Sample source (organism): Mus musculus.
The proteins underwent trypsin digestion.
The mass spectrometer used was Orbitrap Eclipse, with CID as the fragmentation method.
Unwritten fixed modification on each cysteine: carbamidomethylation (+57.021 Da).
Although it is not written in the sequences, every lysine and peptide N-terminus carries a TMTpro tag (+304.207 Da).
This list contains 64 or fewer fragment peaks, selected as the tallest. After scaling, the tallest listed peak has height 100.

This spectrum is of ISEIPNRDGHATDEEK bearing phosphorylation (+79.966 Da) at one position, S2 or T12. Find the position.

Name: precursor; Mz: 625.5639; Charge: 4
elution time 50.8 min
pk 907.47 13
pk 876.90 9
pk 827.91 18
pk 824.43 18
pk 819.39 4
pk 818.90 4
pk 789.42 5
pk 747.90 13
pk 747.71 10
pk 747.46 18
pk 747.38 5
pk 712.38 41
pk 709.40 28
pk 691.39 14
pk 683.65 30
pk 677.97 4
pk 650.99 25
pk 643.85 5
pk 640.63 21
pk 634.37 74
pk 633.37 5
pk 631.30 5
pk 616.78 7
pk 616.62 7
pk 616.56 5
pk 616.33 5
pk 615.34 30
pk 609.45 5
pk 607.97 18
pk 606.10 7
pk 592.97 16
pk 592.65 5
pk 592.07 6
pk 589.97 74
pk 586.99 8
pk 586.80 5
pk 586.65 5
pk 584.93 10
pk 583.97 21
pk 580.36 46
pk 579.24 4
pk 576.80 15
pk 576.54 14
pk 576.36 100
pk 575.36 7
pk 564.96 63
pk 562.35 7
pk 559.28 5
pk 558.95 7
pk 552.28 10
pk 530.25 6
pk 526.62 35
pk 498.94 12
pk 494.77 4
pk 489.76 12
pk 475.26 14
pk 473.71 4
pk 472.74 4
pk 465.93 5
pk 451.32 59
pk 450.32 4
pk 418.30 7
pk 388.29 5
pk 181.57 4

b8^2 at 615.34, b3 at 634.37 and b10^2 at 712.38 can be explained by T12 but not by S2. site: T12 | peptide: ISEIPNRDGHAT[+79.9663]DEEK.

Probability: 0.99
Interpreted peaks:
418.30 → b1
451.32 → y1
475.26 → b10^3
489.76 → y6-H3PO4^2
498.94 → b11^3
559.28 → b12^3
562.35 → y2-H2O
580.36 → y2
584.93 → y12^3
586.80 → y8-H3PO4^2
615.34 → b8^2
634.37 → b3
640.63 → b14^3
643.85 → b9^2
683.65 → b15^3
691.39 → y3-H2O
709.40 → y3
712.38 → b10^2
747.46 → b4
747.90 → b11^2
789.42 → b12-H3PO4^2
824.43 → y4
827.91 → y12-H3PO4^2
876.90 → y12^2
907.47 → y5-H3PO4